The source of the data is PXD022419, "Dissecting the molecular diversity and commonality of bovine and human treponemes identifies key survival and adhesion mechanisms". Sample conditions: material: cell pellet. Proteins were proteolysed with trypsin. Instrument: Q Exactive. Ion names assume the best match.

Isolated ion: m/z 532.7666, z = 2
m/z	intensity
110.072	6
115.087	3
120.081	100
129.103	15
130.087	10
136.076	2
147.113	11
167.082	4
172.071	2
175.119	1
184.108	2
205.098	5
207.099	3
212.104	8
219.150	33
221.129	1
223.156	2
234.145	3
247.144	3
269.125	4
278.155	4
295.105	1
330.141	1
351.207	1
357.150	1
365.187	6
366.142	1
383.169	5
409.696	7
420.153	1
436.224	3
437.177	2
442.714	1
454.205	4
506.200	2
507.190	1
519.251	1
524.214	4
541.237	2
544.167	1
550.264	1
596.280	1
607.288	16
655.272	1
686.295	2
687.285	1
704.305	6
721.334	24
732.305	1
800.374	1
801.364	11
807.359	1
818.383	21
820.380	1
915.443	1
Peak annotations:
147.113 → y1
278.155 → y2
365.187 → y3
436.224 → y4
550.264 → y5
607.288 → y6
721.334 → y7
818.383 → y8
409.696 → y8^2
247.144 → b2
129.103 → y1-18
130.087 → y1-17
704.305 → y7-17
800.374 → y8-18
801.364 → y8-17
219.150 → a2
172.071 → int(NG)
184.108 → int(PN-28)
212.104 → int(PN)
269.125 → int(PNG)
330.141 → int(GNAS)
357.150 → int(NGNA)
383.169 → int(PNGN)
454.205 → int(PNGNA)
541.237 → int(PNGNAS)
120.081 → imm. F
Putative peptide: VFPNGNASMK [near certain, 99%]
Chemical formula: C46H73N13O14S; Precursor mass error: +6.2 ppm; Explained intensity: 84%; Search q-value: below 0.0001; Measured neutral mass: 1063.519 Da; Order taken from the database: V1-F2